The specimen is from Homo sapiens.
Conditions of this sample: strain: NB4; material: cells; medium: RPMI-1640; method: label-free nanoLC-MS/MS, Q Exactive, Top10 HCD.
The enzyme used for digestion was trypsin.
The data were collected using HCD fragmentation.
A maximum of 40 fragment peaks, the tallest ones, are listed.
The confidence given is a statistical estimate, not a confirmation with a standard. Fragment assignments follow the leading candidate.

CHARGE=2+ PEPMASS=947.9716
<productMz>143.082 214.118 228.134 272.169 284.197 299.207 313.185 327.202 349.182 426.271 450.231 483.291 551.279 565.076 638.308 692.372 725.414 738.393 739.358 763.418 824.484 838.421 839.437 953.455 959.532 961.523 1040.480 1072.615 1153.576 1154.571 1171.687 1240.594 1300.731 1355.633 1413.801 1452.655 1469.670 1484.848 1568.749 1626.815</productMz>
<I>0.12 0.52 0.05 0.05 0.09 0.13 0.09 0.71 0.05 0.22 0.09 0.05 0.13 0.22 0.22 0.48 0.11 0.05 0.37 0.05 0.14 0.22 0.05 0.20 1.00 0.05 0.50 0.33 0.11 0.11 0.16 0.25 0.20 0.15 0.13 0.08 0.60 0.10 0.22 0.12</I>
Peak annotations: b1+ 143.08 | b2+ 214.12 | internal ALV 284.20 | a3+ 299.21 | b3+ 327.20 | y3+ 349.18 | b4+ 426.27 | y4+ 450.23 | y5+ 551.28 | y6+ 638.31 | y7+ 739.36 | y8+ 838.42 | y9+ 953.46 | y10+ 1040.48 | y11+ 1153.58 | y11+ isotope 1154.57 | y12+ 1240.59 | y13+ 1355.63 | y14-NH3+ 1452.66 | y14+ 1469.67 | y15+ 1568.75
Best candidate: (carb)-VALVNDSLSDVTSTTSSR
Probability: 99%
Molecular formula: C76H131N23O33
Precursor error: +0.4 ppm
Intensity explained: 60%
Cleavages seen: 15 of 17
From protein: Zinc finger CCCH-type antiviral protein 1 (ZC3HAV1, Q7Z2W4)
Species: Homo sapiens